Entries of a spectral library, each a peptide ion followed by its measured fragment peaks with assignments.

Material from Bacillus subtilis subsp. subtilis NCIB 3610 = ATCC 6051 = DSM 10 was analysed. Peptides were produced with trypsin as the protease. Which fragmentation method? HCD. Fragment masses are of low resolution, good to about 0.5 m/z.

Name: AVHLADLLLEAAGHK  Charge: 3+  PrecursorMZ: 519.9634
217.1 / 146
243.1 / 237
251.2 / 181
258.1 / 180
276.1 / 297
284.2 / 178 = y2
297.9 / 229
300.1 / 220
308.2 / 306 = b3
341.1 / 235 = y3
346.9 / 181
363.3 / 202 = y7^2+
371.3 / 218
374.1 / 147
385.5 / 158
389.2 / 173
412.2 / 301 = y4
421.2 / 230 = b4
442.2 / 226
463.3 / 307 = y13^3+
466.2 / 177 = y5-17
483.2 / 653 = y5
484.2 / 185 = y5 M+1
492.2 / 243 = b5
502.1 / 182
503.1 / 149
594.2 / 292 = y6-18
607.2 / 550 = b6
612.2 / 812 = y6
613.3 / 209 = y6 M+1
663.0 / 230
692.3 / 163
694.5 / 155 = y13^2+
720.3 / 999 = b7
721.2 / 338 = b7 M+1
725.3 / 680 = y7
726.4 / 153 = y7 M+1
833.4 / 662 = b8
834.4 / 317 = b8 M+1
854.4 / 161
Reliability: 0.99

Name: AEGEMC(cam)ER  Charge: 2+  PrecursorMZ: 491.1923
201.0 / 222 = b2
202.0 / 17
248.1 / 30
249.2 / 31
258.1 / 72 = b3
262.1 / 16
290.0 / 16
298.3 / 84 = y4^2+
304.1 / 64 = y2
317.2 / 21
335.1 / 25
345.1 / 21
353.1 / 17
353.8 / 16
359.2 / 26 = a4
377.1 / 16
382.3 / 19
387.2 / 23 = b4
429.0 / 21
446.2 / 29 = y3-18
447.2 / 48 = y3-17
456.1 / 20
460.8 / 70
464.1 / 198 = y3
465.1 / 39 = y3 M+1
473.3 / 92
474.2 / 34
482.2 / 31 = precursor-18^2+
595.1 / 318 = y4
596.2 / 75 = y4 M+1
724.2 / 90 = y5
725.2 / 20 = y5 M+1
763.2 / 22 = y6-18
764.4 / 37
781.2 / 999 = y6
782.3 / 255 = y6 M+1
892.2 / 44 = y7-18
893.1 / 17 = y7-18 M+1
910.2 / 43 = y7
911.3 / 19 = y7 M+1
Reliability: 0.99

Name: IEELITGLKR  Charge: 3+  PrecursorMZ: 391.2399
213.1 / 47
215.1 / 509 = a2
216.1 / 62
225.1 / 37 = b2-18
227.2 / 42
231.1 / 140
237.4 / 42
241.1 / 87
243.2 / 300 = b2 or b4^2+
244.2 / 48
249.2 / 57
259.1 / 267
260.0 / 39
287.8 / 204 = y5^2+
303.2 / 71 = y2
326.2 / 34
327.1 / 35
344.3 / 172 = y6^2+
354.2 / 84 = b3-18
372.2 / 161 = b3
373.2 / 57 = b3 M+1
400.9 / 162 = y7^2+
416.2 / 47 = y3
439.2 / 56
456.4 / 291 = y8-18^2+
465.4 / 112 = y8^2+
473.3 / 410 = y4
474.4 / 92 = y4 M+1
485.2 / 40 = b4
512.0 / 55
521.0 / 210 = y9-18^2+
530.1 / 184 = y9^2+
556.3 / 36 = y5-18
557.3 / 54 = y5-17
574.2 / 999 = y5
575.3 / 308 = y5 M+1
687.4 / 478 = y6
688.4 / 119 = y6 M+1
800.4 / 164 = y7
801.4 / 79 = y7 M+1
Reliability: 0.99